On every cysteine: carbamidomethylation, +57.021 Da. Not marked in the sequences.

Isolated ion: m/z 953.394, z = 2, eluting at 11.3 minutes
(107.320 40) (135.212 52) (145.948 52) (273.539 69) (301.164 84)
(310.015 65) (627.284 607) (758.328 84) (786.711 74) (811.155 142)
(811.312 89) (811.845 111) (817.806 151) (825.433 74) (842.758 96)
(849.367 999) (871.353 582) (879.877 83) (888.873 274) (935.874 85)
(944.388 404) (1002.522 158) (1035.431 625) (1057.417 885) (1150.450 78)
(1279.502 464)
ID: GRSPNDEDAN(+0.98)GTGSRENE
P(correct): 0.90
Modified residues: deamidation on N10
Formula: C71H112N26O36
Backbone bonds with an ion: 6 of 17
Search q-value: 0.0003
Protein's organism: Pisum sativum
Observed mass: 1904.773 Da
Residues whose order the peaks leave open: G1-S3, P4-D6, A9-N10, G11-R15, E16-E18
Matched peaks: 849.367 (y8) | 1057.417 (b10) | 1035.431 (y10) | 627.284 (b6) | 871.353 (b8) | 1279.502 (y12) | 944.388 (precursor-H2O++) | 758.328 (b15++) | 301.164 (b3) | 1150.450 (y11)

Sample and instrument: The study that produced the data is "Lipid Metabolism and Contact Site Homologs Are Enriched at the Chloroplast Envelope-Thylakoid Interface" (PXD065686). The sample material stems from Lathyrus oleraceus. The sample: material: chloroplast membrane fraction; extract: sucrose gradient membrane fraction, in-gel tryptic digest. Proteins were subjected to digestion with trypsin. Instrument: Orbitrap Eclipse.